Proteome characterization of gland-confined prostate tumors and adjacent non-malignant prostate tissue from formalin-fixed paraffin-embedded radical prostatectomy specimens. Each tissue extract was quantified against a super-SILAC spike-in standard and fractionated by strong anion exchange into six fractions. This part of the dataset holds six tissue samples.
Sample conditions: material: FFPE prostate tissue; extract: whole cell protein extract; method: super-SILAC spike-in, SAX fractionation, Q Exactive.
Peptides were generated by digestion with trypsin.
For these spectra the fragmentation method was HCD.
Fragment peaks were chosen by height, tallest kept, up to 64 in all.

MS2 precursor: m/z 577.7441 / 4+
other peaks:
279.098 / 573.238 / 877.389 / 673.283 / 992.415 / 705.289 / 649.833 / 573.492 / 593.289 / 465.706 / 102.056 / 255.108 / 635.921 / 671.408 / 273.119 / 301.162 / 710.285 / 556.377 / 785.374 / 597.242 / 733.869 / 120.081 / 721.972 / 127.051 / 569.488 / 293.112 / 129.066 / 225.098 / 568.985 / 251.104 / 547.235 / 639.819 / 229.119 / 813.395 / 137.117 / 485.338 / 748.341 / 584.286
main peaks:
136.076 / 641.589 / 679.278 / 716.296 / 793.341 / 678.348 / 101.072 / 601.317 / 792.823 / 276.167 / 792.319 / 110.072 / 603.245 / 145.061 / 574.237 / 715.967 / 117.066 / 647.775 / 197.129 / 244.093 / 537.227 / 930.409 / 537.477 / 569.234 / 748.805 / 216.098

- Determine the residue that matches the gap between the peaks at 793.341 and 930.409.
  The gap equals 137.068 and corresponds to histidine (H), which has a residue mass of 137.059.

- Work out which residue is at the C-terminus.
  Arginine (R).

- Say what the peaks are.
  101.072: imm(Q), 102.056: imm(E), 110.072: imm(H), 117.066: a2, 127.051: b2-H2O, 136.076: imm(Y), 145.061: b2, 216.098: int. SQ, 225.098: int. SH, 229.119: int. ID, 255.108: b3-H2O, 273.119: b3, 276.167: y2, 465.706: y7^2, 547.235: y8^2, 573.492: prec-NH3^4, 574.237: y14^3, 603.245: y15^3, 641.589: y16^3, 647.775: y10^2, 679.278: y17^3, 705.289: y11^2, 721.972: y18^3, 748.805: y12^2, 792.319: y13^2, 792.823: y13^2 iso1, 793.341: y6, 930.409: y7

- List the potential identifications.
  GSQIDSHSSN(+0.98)SNYHDSWETR
Confidence: probable, 95%
Not ruled out: GSQIDSHSSNSN(+0.98)YHDSWETR [unlikely, 5%]
The peaks do not settle the modification site.

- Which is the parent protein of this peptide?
  Zinc finger CCCH domain-containing protein 13 (ZC3H13, Q5T200), residues 580 to 599.

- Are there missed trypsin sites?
  None present.

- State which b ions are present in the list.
  b2 and b3.

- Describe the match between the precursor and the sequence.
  +2.1 ppm, based on a calculated m/z of 577.7429.